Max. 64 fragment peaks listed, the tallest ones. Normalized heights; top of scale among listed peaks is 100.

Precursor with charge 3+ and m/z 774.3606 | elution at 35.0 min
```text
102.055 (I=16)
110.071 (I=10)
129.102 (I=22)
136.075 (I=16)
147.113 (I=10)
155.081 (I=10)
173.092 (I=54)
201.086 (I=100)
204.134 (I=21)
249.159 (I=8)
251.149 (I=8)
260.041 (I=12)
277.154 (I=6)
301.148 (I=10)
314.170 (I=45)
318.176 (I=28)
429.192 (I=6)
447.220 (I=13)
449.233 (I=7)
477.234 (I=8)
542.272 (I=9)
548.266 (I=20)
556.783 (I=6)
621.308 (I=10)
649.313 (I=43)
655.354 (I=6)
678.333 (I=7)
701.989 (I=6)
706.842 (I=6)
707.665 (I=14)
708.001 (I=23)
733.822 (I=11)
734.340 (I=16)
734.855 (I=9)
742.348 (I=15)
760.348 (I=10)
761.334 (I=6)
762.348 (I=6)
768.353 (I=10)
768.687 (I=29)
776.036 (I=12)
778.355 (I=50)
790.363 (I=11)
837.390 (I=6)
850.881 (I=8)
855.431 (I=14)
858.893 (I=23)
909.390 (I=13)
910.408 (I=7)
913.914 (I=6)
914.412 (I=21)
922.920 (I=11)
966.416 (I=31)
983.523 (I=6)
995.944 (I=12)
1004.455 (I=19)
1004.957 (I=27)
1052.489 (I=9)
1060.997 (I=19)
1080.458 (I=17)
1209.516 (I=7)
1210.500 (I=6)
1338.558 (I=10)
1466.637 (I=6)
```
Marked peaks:
201.086  b2
173.092  a2
778.355  y7
314.170  b3
649.313  y6
966.416  y9
768.687  precursor-NH3^3
318.176  y3
1004.957  y17^2 isotope
858.893  y15^2
708.001  y18^3 isotope
129.102  y1-H2O
204.134  y2
914.412  y16-NH3^2
548.266  y5
1060.997  y18^2
1004.455  y17^2
1080.458  y10
136.075  immonium Y
102.055  immonium E
742.348  b6
855.431  b7
707.665  y18^3
447.220  y4
909.390  y8
995.944  y17-NH3^2
733.822  y13^2
790.363  y14^2
922.920  y16^2
621.308  b10^2
147.113  y1
760.348  y7-H2O
301.148  y3-NH3
768.353  precursor-H2O^3
110.071  immonium H
1052.489  y18-NH3^2
542.272  int LYQH
249.159  int LY-CO
251.149  int HL
477.234  b4
678.333  b11^2
556.783  b9^2
913.914  y16-H2O^2
1466.637  y13
706.842  b12^2
761.334  y7-NH3
983.523  b8
277.154  int LY
Peptide matches:
1) AELYQHLKEENGMETTENGK | 0.99
Intensity explained: 87%
Bond coverage: 18 of 19
From protein: Integrator complex subunit 13 (INTS13, Q9NVM9)
Residues: 683-702
Protein's organism: Homo sapiens
Stretches of unproven order: A1-E2

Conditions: Origin (species): Homo sapiens. Conditions of this sample: extract: whole proteome; method: triplex SILAC (light/medium/heavy), basic reversed-phase fractionation, Q Exactive; silac mix: light lenalidomide 1 uM, medium lenalidomide 10 uM, heavy DMSO; fraction: 13. Peptides were generated by digestion with trypsin. Spectra were acquired by HCD fragmentation.